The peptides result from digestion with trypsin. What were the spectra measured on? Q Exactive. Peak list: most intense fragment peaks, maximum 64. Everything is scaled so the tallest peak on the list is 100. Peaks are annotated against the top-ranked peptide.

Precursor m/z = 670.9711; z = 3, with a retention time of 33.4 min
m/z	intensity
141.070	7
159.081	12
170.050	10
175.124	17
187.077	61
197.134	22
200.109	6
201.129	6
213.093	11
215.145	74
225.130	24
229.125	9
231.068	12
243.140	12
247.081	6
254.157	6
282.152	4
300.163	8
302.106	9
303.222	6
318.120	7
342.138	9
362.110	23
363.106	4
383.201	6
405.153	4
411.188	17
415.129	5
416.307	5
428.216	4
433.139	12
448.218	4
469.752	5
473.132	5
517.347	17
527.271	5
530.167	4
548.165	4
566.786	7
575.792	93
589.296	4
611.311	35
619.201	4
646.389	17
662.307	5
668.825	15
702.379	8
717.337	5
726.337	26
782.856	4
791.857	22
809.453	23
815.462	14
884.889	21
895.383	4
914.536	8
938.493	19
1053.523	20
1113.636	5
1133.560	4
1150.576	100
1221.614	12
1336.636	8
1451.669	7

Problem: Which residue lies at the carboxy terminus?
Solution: The residue is arginine (R).

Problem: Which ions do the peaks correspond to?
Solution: 517.347 (y4), 646.389 (y5), 809.453 (y6), 938.493 (y7), 469.752 (y7 2+), 1053.523 (y8), 1150.576 (y9), 575.792 (y9 2+), 1221.614 (y10), 611.311 (y10 2+), 1336.636 (y11), 668.825 (y11 2+), 1451.669 (y12), 726.337 (y12 2+), 791.857 (y13 2+), 884.889 (y15 2+), 1133.560 (y9-NH3), 566.786 (y9-H2O 2+), 717.337 (y12-H2O 2+), 782.856 (y13-H2O 2+), 411.188 (b4-H2O), 433.139 (internal-GEMD)

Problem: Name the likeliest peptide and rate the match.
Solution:
  ELGEMDDAPDEYETLKR, probability 99%

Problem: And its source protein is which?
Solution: Lon protease (lon, A0A6L9JIZ3), residues 240 to 256.

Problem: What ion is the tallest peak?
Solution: For m/z 1150.576, the assignment is y9: the last 9 residues (PDEYETLKR), charge 1+.

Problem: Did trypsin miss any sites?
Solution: 1: after K16.

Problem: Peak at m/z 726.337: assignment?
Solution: At m/z 726.337: y12 2+, corresponding to the last 12 residues (DDAPDEYETLKR), charge 2+.